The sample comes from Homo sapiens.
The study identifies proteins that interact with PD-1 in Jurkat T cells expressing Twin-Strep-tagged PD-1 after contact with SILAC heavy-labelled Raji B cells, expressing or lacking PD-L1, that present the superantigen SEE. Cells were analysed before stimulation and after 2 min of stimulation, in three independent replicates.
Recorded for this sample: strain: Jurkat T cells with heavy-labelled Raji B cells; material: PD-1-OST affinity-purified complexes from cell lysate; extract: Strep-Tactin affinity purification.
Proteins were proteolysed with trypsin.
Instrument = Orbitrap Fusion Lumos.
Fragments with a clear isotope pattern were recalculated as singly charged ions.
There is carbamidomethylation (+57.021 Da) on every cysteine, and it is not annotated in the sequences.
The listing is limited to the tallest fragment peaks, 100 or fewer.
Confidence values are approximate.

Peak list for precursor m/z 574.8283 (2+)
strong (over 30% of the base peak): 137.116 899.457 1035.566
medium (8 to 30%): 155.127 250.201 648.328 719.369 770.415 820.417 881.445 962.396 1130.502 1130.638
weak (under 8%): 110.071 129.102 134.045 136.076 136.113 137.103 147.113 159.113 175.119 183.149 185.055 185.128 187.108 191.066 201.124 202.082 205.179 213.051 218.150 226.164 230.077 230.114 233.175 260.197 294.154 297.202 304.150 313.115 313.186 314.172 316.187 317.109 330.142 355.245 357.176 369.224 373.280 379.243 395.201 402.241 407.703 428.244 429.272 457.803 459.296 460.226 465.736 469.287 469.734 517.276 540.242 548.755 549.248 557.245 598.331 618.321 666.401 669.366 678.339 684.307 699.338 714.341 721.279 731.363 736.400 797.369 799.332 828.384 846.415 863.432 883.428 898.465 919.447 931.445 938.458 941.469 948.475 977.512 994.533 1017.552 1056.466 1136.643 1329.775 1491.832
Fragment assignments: 155.127 y(1) | 355.245 y(3) | 469.287 y(4) | 598.331 y(5) | 669.366 y(6) | 770.415 y(7) | 899.457 y(8) | 1035.566 y(9) | 250.201 b(2) | 379.243 b(3) | 881.445 b(8) | 994.533 b(9) | 137.116 y(1)-H2O | 1017.552 y(9)-H2O | 233.175 b(2)-NH3 | 863.432 b(8)-H2O | 977.512 b(9)-NH3 | 201.124 internal SL | 202.082 internal NS
Likeliest peptide: LK[Label:13C(6)15N(2)]ETAENSLK[Label:13C(6)15N(2)] (prob. 99%)
Modified residues: a heavy SILAC label on K2 and a heavy SILAC label on K10
Theoretical neutral mass: 1147.6420 Da
Precursor mass error: +0.1 ppm
Share of listed intensity explained: 55%
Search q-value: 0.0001
Organism: Homo sapiens
Residues whose order the peaks leave open: none